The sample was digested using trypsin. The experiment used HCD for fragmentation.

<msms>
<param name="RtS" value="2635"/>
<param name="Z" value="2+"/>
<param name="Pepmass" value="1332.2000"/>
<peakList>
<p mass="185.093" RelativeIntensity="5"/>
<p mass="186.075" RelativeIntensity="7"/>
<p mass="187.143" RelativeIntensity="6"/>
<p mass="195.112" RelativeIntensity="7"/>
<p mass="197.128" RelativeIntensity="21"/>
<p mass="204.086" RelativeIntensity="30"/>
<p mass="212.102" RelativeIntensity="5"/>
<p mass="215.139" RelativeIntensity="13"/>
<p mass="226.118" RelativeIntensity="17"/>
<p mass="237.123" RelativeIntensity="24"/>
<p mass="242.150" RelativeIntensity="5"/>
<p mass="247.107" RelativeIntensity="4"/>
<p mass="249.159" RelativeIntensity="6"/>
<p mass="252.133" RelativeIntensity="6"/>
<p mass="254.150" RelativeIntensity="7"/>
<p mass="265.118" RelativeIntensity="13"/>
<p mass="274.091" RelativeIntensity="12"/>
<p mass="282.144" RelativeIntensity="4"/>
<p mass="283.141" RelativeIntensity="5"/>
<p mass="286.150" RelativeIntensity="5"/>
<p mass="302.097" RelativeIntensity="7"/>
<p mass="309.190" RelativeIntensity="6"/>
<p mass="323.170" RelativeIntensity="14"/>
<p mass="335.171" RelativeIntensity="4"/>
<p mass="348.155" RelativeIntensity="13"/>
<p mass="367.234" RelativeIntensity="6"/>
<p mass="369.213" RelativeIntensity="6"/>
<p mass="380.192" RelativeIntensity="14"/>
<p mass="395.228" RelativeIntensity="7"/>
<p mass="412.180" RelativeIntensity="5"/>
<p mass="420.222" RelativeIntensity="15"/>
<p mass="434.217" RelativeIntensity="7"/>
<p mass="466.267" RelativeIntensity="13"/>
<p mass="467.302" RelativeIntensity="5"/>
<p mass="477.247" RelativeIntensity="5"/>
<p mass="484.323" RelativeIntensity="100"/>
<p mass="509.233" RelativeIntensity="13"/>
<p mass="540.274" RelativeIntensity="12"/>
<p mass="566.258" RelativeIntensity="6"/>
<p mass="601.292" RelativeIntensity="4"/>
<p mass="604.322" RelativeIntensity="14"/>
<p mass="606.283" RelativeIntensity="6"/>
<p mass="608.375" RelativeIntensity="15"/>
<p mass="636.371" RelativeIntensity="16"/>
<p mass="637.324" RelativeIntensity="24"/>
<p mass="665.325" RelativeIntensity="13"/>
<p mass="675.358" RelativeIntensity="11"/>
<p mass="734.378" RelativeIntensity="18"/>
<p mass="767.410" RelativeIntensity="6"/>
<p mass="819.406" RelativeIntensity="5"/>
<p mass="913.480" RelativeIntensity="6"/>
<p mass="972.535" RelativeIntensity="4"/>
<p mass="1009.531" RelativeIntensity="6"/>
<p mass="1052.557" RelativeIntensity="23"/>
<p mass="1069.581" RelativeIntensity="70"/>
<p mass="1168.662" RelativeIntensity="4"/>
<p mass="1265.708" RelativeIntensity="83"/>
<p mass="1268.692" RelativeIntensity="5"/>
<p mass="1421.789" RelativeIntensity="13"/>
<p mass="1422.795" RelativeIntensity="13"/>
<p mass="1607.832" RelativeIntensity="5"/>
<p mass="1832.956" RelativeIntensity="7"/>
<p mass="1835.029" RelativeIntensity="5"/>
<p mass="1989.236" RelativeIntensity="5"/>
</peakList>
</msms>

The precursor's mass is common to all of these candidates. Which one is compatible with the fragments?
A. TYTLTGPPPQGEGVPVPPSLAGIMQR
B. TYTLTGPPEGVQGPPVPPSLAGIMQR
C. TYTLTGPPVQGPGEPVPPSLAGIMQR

Best fit: A

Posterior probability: 0.99
Peak labels: 185.093 (internal-PS) | 187.143 (internal-TL-CO) | 195.112 (internal-PP) | 197.128 (internal-VP) | 215.139 (internal-TL) | 226.118 (internal-PQ) | 237.123 (a2) | 242.150 (internal-LAG) | 247.107 (b2-H2O) | 252.133 (internal-GPP) | 254.150 (internal-GVP) | 265.118 (b2) | 282.144 (internal-PPS) | 283.141 (internal-PQG) | 286.150 (y2-NH3) | 323.170 (internal-PPQ) | 348.155 (b3-H2O) | 369.213 (internal-LTGP) | 380.192 (internal-PPQG) | 395.228 (internal-PPSL) | 412.180 (internal-PQGE) | 420.222 (internal-PPPQ) | 434.217 (y3) | 466.267 (internal-PPSLA) | 477.247 (internal-PPPQG) | 509.233 (internal-PPQGE) | 566.258 (internal-PPQGEG) | 604.322 (y5) | 606.283 (internal-PPPQGE) | 637.324 (b6) | 675.358 (y6) | 734.378 (b7) | 767.410 (y15-NH3 2+) | 972.535 (y9) | 1052.557 (y10-NH3) | 1069.581 (y10) | 1168.662 (y11) | 1265.708 (y12) | 1421.789 (y14) | 1422.795 (y14 13C) | 1607.832 (y16) | 1832.956 (y18)